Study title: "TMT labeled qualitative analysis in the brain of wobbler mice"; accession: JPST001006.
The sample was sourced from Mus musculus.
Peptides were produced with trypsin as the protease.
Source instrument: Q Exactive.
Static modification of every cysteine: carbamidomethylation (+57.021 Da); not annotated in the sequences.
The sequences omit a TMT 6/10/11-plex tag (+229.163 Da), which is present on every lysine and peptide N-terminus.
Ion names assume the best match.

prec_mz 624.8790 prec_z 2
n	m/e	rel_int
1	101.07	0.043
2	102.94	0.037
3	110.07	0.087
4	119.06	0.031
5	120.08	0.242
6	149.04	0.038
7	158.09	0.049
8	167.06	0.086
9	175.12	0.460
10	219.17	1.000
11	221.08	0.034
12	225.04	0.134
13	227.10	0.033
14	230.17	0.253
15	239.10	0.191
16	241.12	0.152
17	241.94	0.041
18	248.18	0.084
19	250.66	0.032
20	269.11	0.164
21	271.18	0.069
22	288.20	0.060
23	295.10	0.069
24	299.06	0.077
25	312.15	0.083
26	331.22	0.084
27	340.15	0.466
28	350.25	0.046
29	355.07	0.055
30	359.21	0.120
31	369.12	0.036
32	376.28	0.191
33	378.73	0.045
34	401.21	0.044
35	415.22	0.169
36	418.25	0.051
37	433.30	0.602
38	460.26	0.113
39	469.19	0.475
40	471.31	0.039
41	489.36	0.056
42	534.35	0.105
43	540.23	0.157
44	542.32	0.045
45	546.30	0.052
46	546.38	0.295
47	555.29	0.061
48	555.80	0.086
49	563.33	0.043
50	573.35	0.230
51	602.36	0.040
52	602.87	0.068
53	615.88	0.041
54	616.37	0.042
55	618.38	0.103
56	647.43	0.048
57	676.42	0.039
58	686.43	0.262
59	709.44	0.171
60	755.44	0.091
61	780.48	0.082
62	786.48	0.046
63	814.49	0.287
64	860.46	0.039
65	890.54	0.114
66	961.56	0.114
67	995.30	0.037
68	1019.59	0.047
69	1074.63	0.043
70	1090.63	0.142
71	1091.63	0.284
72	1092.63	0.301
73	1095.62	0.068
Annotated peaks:
mz,ion
175.12,y1
288.20,y2
563.33,y4
890.54,y7
359.21,b1
460.26,b2
573.35,b3
686.43,b4
814.49,b5
961.56,b6
158.09,y1-NH3
271.18,y2-NH3
418.25,y3-NH3
546.30,y4-NH3
331.22,a1
616.37,precursor-NH3(2+)
101.07,imm. Q
120.08,imm. F
230.17,whole tag
Interpretation: ETLIQFLR, firm, 99%
Elemental formula: C55[13C]4H98N13[15N]O15
Share of listed intensity explained: 28%
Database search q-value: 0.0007
From protein: E3 ubiquitin-protein ligase UBR4 (Ubr4, A2AN08)
Residues: 3403-3410
Species: Mus musculus